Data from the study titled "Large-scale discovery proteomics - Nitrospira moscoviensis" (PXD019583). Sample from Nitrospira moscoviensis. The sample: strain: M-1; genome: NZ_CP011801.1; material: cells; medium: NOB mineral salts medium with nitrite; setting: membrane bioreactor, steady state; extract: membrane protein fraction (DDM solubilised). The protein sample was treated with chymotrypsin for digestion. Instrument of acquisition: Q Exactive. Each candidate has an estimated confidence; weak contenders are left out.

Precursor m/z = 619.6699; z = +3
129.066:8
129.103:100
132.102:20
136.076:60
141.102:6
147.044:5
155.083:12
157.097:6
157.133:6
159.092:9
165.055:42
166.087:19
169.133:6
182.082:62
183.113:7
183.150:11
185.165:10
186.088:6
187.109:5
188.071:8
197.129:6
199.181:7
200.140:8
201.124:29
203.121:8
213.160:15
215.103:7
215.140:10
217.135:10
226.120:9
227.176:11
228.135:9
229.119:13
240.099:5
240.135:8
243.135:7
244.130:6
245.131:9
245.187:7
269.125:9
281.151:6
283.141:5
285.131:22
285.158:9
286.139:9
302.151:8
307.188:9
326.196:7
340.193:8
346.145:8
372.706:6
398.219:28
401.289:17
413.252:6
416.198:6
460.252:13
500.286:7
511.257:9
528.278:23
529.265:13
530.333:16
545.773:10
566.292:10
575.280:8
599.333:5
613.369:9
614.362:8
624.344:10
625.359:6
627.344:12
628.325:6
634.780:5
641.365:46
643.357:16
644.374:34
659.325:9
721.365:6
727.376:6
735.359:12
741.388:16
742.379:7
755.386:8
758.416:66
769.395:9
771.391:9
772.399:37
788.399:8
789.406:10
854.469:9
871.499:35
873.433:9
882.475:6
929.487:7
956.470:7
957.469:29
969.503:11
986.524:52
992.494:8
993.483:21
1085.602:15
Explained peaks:
* 132.102 = y1
* 245.187 = y2
* 401.289 = y3
* 530.333 = y4
* 644.374 = y5
* 758.416 = y6
* 871.499 = y7
* 986.524 = y8
* 1085.602 = y9
* 229.119 = b2
* 528.278 = b5
* 641.365 = b6
* 772.399 = b7
* 227.176 = y2-H2O
* 627.344 = y5-NH3
* 741.388 = y6-NH3
* 854.469 = y7-NH3
* 969.503 = y8-NH3
* 742.379 = y13-NH3^2
* 340.193 = b3-NH3
* 511.257 = b5-NH3
* 624.344 = b6-NH3
* 755.386 = b7-NH3
* 201.124 = a2
* 500.286 = a5
* 613.369 = a6
* 285.158 = int. GNI
* 346.145 = int. MVD
* 413.252 = int. KGNI
* 416.198 = int. GNIM
Match: IDKGNIMVDLNNERLL [99%]
Elemental formula: C79H137N23O26S | Mass error: +2.8 ppm | Share of listed intensity explained: 39% | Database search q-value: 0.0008 | Source protein: Putative Outer membrane protein, OmpA/MotB family (NITMOv2_0198, A0A0K2G6R5) | Protein positions: 284-299 | Precursor neutral mass: 1855.988 Da | Stretches of unproven order: I1-D2, K3-N5